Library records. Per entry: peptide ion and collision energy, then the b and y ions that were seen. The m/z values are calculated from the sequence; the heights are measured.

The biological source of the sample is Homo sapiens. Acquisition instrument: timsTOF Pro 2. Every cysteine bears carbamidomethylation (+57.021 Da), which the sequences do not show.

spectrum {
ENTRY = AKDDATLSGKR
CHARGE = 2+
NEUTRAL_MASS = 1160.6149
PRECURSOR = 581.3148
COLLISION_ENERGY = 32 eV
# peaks
315.166   56 (b3),
430.193   41 (b4),
447.267   68 (y4),
501.230   86 (b5),
560.352   39 (y5),
661.399   77 (y6),
732.436   46 (y7),
847.463   100 (y8),
962.490   97 (y9)
}

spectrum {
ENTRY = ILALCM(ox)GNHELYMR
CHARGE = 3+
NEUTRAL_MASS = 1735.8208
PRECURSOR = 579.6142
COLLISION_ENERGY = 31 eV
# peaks
227.175   26 (b2),
298.213   97 (b3),
306.159   60 (y2),
469.223   49 (y3),
481.729   100 (y7^2),
510.240   39 (y8^2),
582.307   37 (y4),
583.758   56 (y9^2),
663.773   77 (y10^2),
711.349   45 (y5),
718.363   24 (b6),
720.315   40 (y11^2),
755.834   11 (y12^2),
781.862   55 (b13^2),
848.408   36 (y6),
962.451   10 (y7),
1019.473   57 (y8),
1166.508   10 (y9)
}

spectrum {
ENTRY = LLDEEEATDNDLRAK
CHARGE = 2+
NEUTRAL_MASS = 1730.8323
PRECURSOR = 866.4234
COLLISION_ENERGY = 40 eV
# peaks
227.175   37 (b2),
342.202   35 (b3),
374.251   33 (y3),
471.245   83 (b4),
487.335   100 (y4),
600.288   38 (b5),
602.362   26 (y5),
716.405   85 (y6),
729.330   50 (b6),
800.367   28 (b7),
831.432   12 (y7),
932.480   56 (y8),
1003.517   73 (y9),
1016.442   48 (b9),
1132.559   44 (y10),
1245.512   13 (b11),
1261.602   64 (y11),
1390.645   23 (y12),
1505.671   24 (y13),
1514.697   28 (b13),
1585.734   12 (b14),
1618.755   12 (y14)
}

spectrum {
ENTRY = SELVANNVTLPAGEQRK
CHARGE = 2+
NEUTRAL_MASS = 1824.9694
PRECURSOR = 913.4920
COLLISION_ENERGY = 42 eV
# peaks
330.166   100 (b3),
429.234   60 (b4),
560.315   84 (y4),
688.374   43 (y6),
728.357   12 (b7),
785.426   40 (y7),
827.426   29 (b8),
898.510   10 (y8),
999.558   44 (y9),
1098.627   10 (y10),
1212.670   25 (y11),
1326.712   11 (y12),
1397.750   10 (y13),
1496.818   47 (y14)
}

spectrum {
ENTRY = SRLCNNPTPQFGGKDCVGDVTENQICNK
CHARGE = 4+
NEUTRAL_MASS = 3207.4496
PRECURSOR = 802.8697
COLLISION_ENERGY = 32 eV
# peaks
357.224   25 (b3),
373.174   40 (b6^2),
388.690   79 (y6^2),
421.186   45 (y3),
421.701   22 (b7^2),
453.211   30 (y7^2),
472.224   99 (b8^2),
503.735   41 (y8^2),
517.255   14 (b4),
520.751   40 (b9^2),
534.270   55 (y4),
553.269   29 (y9^2),
584.780   58 (b10^2),
631.298   35 (b5),
658.314   25 (b11^2),
662.329   54 (y5),
745.341   100 (b6),
776.372   72 (y6),
905.415   27 (y7),
916.912   18 (b16^2),
943.441   62 (b8),
947.425   47 (y17^2),
1006.462   45 (y8),
1020.959   73 (y18^2),
1052.470   25 (b19^2),
1102.005   39 (b20^2),
1133.515   74 (y20^2),
1152.528   10 (b21^2),
1168.553   28 (b10),
1220.558   71 (y10),
1232.565   36 (y22^2),
1274.071   29 (b23^2),
1277.579   55 (y11),
1376.647   11 (y12)
}

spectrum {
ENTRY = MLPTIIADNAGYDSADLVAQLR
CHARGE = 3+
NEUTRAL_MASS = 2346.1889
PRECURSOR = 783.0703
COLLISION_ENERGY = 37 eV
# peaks
245.132   7 (b2),
288.203   4 (y2),
416.262   17 (y3),
443.232   17 (b4),
443.261   12 (y8^2),
487.299   75 (y4),
556.316   33 (b5),
586.367   100 (y5),
669.400   26 (b6),
699.451   13 (y6),
740.438   5 (b7),
814.478   36 (y7),
855.464   5 (b8),
885.515   21 (y8),
969.507   9 (b9),
972.547   17 (y9),
1040.544   11 (b10),
1052.039   9 (y20^2),
1087.574   18 (y10),
1097.566   2 (b11),
1250.638   10 (y11),
1260.629   12 (b12),
1307.659   11 (y12),
1375.656   5 (b13),
1378.696   3 (y13),
1462.688   2 (b14),
1492.739   2 (y14),
1533.725   12 (b15),
1607.766   2 (y15),
1648.752   6 (b16),
1678.803   2 (y16)
}

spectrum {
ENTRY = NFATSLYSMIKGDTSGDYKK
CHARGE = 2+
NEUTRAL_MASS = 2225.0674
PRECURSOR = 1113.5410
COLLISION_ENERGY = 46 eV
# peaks
438.271   100 (y3),
553.298   22 (y4),
610.320   30 (y5),
798.399   11 (y7),
1098.543   28 (y10),
1128.539   86 (b10),
1428.683   27 (b13)
}

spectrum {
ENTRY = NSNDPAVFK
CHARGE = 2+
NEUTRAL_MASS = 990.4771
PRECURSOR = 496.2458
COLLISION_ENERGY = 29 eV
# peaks
294.181   51 (y2),
393.250   18 (y3),
431.152   14 (b4),
464.287   32 (y4),
561.340   100 (y5),
676.366   25 (y6),
698.310   9 (b7),
790.409   6 (y7),
877.441   19 (y8)
}